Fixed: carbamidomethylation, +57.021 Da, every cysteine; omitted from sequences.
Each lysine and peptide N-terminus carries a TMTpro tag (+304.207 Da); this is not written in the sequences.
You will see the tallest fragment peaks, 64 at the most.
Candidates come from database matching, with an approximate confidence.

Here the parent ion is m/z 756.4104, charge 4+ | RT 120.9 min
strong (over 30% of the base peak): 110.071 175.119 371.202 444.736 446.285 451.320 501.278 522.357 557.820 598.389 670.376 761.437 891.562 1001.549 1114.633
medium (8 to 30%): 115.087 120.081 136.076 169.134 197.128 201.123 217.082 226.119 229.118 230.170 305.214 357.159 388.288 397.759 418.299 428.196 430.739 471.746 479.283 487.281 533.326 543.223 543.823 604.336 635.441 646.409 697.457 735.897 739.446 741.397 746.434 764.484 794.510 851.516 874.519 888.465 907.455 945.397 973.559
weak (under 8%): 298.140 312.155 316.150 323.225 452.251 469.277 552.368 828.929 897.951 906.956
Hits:
1) NGQHFIIPQMADSSLDLSELAK [99%]
Mods: only the fixed ones; Precursor mass error: +1.1 ppm; Explained intensity: 64%; Backbone bonds with an ion: 13 of 21; Measured neutral mass: 3021.612 Da; Order not shown by the fragments: N1-Q3, P8-Q9, A11-D12, S13-L17
Matched peaks: 110.07 (imm H); 120.08 (imm F); 201.12 (internal-SL); 217.08 (internal-SE); 226.12 (internal-PQ); 229.12 (internal-LD); 298.14 (internal-SLD-H2O); 305.21 (tag ion); 316.15 (internal-SLD); 357.16 (internal-PQM); 371.20 (b4++); 428.20 (internal-PQMA); 444.74 (b5++); 451.32 (y1); 501.28 (b6++); 522.36 (y2); 543.22 (internal-PQMAD); 557.82 (b7++); 604.34 (b3); 635.44 (y3); 670.38 (b9++); 735.90 (b10++); 741.40 (b4); 764.48 (y4); 828.93 (b12++); 851.52 (y5); 888.47 (b5); 897.95 (y14-NH3++); 906.96 (b14-H2O++); 907.46 (b14-NH3++); 973.56 (a6); 1001.55 (b6); 1114.63 (b7)

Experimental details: The sample was taken from Homo sapiens. Digested with trypsin. The peptide ions were fragmented by HCD; the mass spectrometer was Orbitrap Exploris 480.